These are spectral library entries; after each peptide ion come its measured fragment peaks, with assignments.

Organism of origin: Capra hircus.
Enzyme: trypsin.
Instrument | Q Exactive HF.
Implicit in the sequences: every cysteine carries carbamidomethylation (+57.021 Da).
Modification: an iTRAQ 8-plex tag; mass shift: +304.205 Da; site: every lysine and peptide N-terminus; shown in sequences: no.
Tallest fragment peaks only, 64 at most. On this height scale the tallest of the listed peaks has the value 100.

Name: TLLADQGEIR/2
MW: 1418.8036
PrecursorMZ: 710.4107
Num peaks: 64
112.087 4 imm(R-NH3)
141.092 7
145.101 10
147.109 13
149.117 5
156.113 4
158.093 10 y1-NH3+
159.104 6
163.111 6
165.118 4
175.119 48 y1+
187.072 5 internal AD
201.182 26
203.184 21
205.191 9
215.139 7
219.192 11
221.195 8
244.093 5 internal DQ
271.183 8
273.163 9
288.203 51 y2+
299.154 4
300.156 5 internal LAD
305.208 7
315.129 9 internal ADQ
362.225 11
388.246 25
406.256 21 b1+
430.157 5 internal DQGE
473.336 5
474.267 7 y4+
491.342 6
501.328 7
519.341 23 b2+
581.319 4
584.316 14 y5-H2O+
585.301 16 y5-NH3+
602.326 95 y5+
604.429 5 a3+
632.424 15 b3+
696.348 5
700.324 4 y6-NH3+
701.402 8 prec-H2O++
703.463 8 b4+
717.352 13 y6+
724.425 4
788.390 28 y7+
818.488 14 b5+
901.473 32 y8+
911.459 4
1003.575 6 b7+
1014.556 32 y9+
1071.582 11
1097.593 7
1115.604 100
1132.605 6 b8+
1199.623 5
1201.633 6
1255.686 8
1259.698 6
1273.699 15
1277.705 13
1279.699 7
ID confidence: 99%

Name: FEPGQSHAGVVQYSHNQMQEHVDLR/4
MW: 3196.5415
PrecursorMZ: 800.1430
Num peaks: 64
101.071 9 imm(Q)
110.071 100 imm(H)
136.076 6 imm(Y)
141.092 3
143.103 2
145.100 4
147.109 5
159.103 2
163.111 3
172.108 5
175.119 15 y1+
179.093 3
197.103 8 internal SH-CO
201.179 4
203.184 4
209.105 3
219.190 3
221.194 3
225.098 7 internal SH
228.134 8 internal VQ
252.109 4 internal HN
271.176 3 y2-NH3+
283.140 7 internal PGQ
288.203 64 y2+
305.206 3
352.162 4 internal HVD
370.169 2 internal PGQS
403.229 5 y3+
424.287 4 a1+
452.277 18 b1+
479.236 3
502.297 4 y4+
530.279 9
535.267 4 b7-H2O++
544.275 10 b7++
553.324 7 a2+
579.794 8 b8++
581.318 36 b2+
608.305 21 b9++
635.306 2 y10++
639.359 10 y5+
643.841 8
657.837 12 b10++
704.329 3 y18+++
707.372 7 b11++
734.359 3
735.389 6 b4+
740.310 2
768.417 6
771.403 5 b12++
835.450 3
863.449 10 b5+
879.443 3 y7-NH3+
887.437 2 b14-H2O++
896.456 8 y7+
922.490 4 a6+
932.470 7 b6-H2O+
950.480 14 b6+
1027.496 9 y8+
1138.539 3 y9-NH3+
1155.554 5 y9+
1269.600 11 y10+
1406.635 3 y11+
1493.688 4 y12+
ID confidence: 99%

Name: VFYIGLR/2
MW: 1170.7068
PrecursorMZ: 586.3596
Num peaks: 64
110.072 6
112.087 12 imm(R-NH3)
136.076 39 imm(Y)
141.093 9
143.106 5
143.118 11 internal IG-CO
145.101 16
147.109 16
156.113 5
158.092 24 y1-NH3+
159.104 10
163.111 14
165.118 6
171.114 10 internal IG
171.422 5
175.119 78 y1+
201.183 26
202.123 5
203.184 16
205.191 7
219.149 6
219.192 8
227.416 20
247.145 24
249.160 10 internal YI-CO
271.177 11 y2-NH3+
277.154 5 internal YI
283.145 13 internal FY-CO
284.195 5 internal IGL
304.225 10
305.169 6
305.209 13 tag ion
309.122 5
311.140 11 internal FY
328.198 25 y3-NH3+
333.162 8
334.178 7 internal YIG
345.224 24 y3+
365.184 5
376.284 10 a1+
404.279 50 b1+
410.206 16
441.284 18 y4-NH3+
458.307 23 y4+
477.270 7
496.226 6
523.356 6 a2+
551.347 32 b2+
604.353 6
621.371 24 y5+
686.415 12 a3+
714.406 24 b3+
751.413 6 y6-NH3+
768.441 68 y6+
778.425 8
867.292 5
867.509 100
884.503 6 b5+
951.510 6
953.530 13
1007.599 6
1025.601 28
1029.617 43
1031.618 19
ID confidence: 99%

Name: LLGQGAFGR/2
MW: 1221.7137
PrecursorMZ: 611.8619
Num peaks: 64
101.072 14 imm(Q)
110.071 37
112.087 12 imm(R-NH3)
128.071 16
129.103 13
130.087 13
136.076 19
139.087 12
141.093 20
141.104 12
142.086 35
143.108 9
145.101 30
147.109 41
149.116 12
157.097 10
158.093 12 y1-NH3+
159.114 46
163.112 13
165.118 14
173.093 9
175.119 37 y1+
186.088 10
191.105 10
199.181 11
201.182 65
203.184 45
205.191 15
215.115 12 y2-NH3+
219.193 27
221.195 23
227.432 9
243.110 9
255.087 14
272.198 31
304.224 18
305.208 34
313.197 9
362.181 14 y3-NH3+
390.301 11 a1+
418.294 55 b1+
426.300 9
451.315 23
507.267 16 y5+
555.302 12
667.300 22
675.339 9
692.347 49 y7+
724.323 53
725.323 63
773.472 10
805.431 64 y8+
809.399 26
810.407 35
837.405 37
838.407 51
844.525 9 b6+
918.514 100
950.490 12
1004.521 9
1062.601 10
1076.615 30
1080.616 26
1082.626 9
ID confidence: 99%

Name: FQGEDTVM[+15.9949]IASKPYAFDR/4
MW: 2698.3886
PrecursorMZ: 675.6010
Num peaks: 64
101.071 6 imm(Q)
102.055 9 imm(E)
110.071 64
139.087 5
141.092 10
143.108 5
145.100 9
147.109 15
149.117 5
163.111 4
166.086 6
169.133 5
175.119 22 y1+
187.071 5
201.182 18
203.184 13
205.190 7
219.193 11
221.194 10
223.200 4
233.131 12
261.124 6
267.109 6
293.694 4
305.209 15 tag ion
332.161 5 internal M[+15.9949]IA
404.769 15
418.293 29
418.766 37
424.281 4 a1+
452.276 28 b1+
469.297 7
483.289 31
489.330 37
491.741 4
508.253 6 y4+
511.799 28
526.313 5
540.309 100
561.830 22
575.827 55
580.335 16 b2+
586.386 5
611.349 14
637.360 8 b3+
644.349 7 y8++
647.435 8
652.269 5
662.323 7
671.472 10
679.870 12 y9++
699.467 50
733.361 8
736.412 8 y10++
766.398 9 b4+
768.367 38 y6+
777.930 7
808.531 5
836.527 8
881.428 15 b5+
964.458 13 b6-H2O+
982.474 13 b6+
1054.524 4
1081.539 4 b7+
ID confidence: 99%

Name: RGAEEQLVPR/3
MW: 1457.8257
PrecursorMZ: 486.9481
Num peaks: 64
101.071 49 imm(Q)
102.055 68 imm(E)
112.087 31 imm(R-NH3)
129.066 16 internal GA
140.082 28
147.108 8
153.108 29
158.092 24 y1-NH3+
159.104 8
163.111 10
175.119 81 y1+
212.139 14
230.150 8
231.159 22 b1++
240.098 8 internal EQ-H2O
241.082 7
245.672 8
251.156 12 b2-NH3++
255.145 100 y2-NH3+
258.108 11 internal EQ
272.172 92 y2+
281.190 15
295.188 8 b3++
345.712 41
359.709 44 b4++
371.241 34 y3+
410.233 38
424.231 80 b5++
432.744 58
444.283 22
474.262 83
479.255 9 b6-H2O++
479.748 9 b6-NH3++
480.944 10 prec-H2O+++
481.274 17 prec-NH3+++
484.324 56 y4+
501.305 45 b2-NH3+
522.292 13
530.804 14
544.350 17
544.802 36 b7++
572.342 39 b3-NH3+
595.357 28 y5-NH3+
612.383 40 y5+
649.863 10
655.862 10
656.866 21
658.870 24
673.385 8
701.383 31 b4-NH3+
718.410 15 b4+
741.425 31 y6+
819.458 13 a5+
830.426 13 b5-NH3+
847.454 46 b5+
870.468 11 y7+
941.504 8 y8+
947.518 17 a6+
958.491 8 b6-NH3+
975.513 48 b6+
998.526 28 y9+
1060.603 23 a7+
1088.598 11 b7+
1137.605 9
ID confidence: 99%